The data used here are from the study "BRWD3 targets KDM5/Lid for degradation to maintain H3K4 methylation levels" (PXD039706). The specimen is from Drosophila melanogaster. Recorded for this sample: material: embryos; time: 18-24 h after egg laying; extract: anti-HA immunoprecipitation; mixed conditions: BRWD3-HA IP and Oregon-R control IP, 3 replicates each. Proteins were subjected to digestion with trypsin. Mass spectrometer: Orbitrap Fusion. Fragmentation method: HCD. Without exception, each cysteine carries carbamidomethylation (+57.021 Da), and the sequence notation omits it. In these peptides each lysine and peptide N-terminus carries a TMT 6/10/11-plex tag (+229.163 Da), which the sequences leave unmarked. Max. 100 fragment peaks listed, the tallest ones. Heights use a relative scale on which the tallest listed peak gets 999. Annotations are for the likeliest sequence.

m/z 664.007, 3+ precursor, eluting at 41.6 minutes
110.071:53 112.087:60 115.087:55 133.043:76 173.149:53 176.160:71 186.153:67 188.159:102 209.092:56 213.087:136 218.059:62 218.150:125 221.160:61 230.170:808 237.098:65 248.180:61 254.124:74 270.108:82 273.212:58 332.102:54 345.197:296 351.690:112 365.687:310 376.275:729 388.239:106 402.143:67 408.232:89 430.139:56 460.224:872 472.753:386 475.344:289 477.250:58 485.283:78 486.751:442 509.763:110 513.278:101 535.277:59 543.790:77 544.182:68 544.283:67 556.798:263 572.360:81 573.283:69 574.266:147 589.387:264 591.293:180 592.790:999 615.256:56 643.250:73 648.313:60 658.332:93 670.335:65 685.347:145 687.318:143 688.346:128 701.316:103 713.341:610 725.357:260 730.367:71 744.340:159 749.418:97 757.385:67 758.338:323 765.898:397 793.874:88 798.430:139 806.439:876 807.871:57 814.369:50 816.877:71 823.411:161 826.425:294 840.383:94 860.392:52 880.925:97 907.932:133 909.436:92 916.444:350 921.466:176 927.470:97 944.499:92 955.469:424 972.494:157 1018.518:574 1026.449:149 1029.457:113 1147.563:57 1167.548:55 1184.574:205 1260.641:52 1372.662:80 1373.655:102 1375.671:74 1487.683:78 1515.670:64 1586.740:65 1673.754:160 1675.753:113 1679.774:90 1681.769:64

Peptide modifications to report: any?
No modification to report.

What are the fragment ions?
- 112.087: immonium R-NH3
- 133.043: immonium C(cam)
- 213.087: int PD
- 218.059: int GC
- 230.170: tag ion
- 270.108: int PDG
- 332.102: int GCN
- 345.197: b1
- 365.687: b4(2+)
- 376.275: y1
- 430.139: int PDGC
- 460.224: b2
- 475.344: y2
- 486.751: b6(2+)
- 509.763: y7(2+)
- 513.278: int NRLE
- 535.277: b7(2+)
- 544.182: int PDGCN
- 572.360: y3-NH3
- 574.266: b3
- 589.387: y3
- 592.790: b8(2+)
- 643.250: int PDGCNV
- 658.332: precursor-NH3(3+)
- 701.316: b10(2+)
- 713.341: b4-NH3
- 730.367: b4
- 749.418: y4
- 757.385: y11-NH3(2+)
- 758.338: b11(2+)
- 765.898: y11(2+)
- 806.439: y5
- 807.871: b12(2+)
- 823.411: y12(2+)
- 826.425: b5-NH3
- 921.466: y6
- 944.499: a6
- 955.469: b6-NH3
- 972.494: b6
- 1018.518: y7
- 1147.563: y8
- 1167.548: b8-NH3
- 1184.574: b8
- 1260.641: y9
- 1487.683: a11
- 1515.670: b11

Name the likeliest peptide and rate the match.
DDNRLEPDGCNVK
How sure: 0.99
Other candidates: none

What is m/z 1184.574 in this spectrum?
m/z: 1184.574 | Ion: b8 | Description: the first 8 residues (DDNRLEPD), charge 1+

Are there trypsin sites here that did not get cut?
Cleavage was missed after R4, for a total of 1.

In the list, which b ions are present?
b1, b2, b3, b4, b6, b7, b8, b10, b11 and b12.

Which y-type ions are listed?
y1, y2, y3, y4, y5, y6, y7, y8, y9, y11 and y12.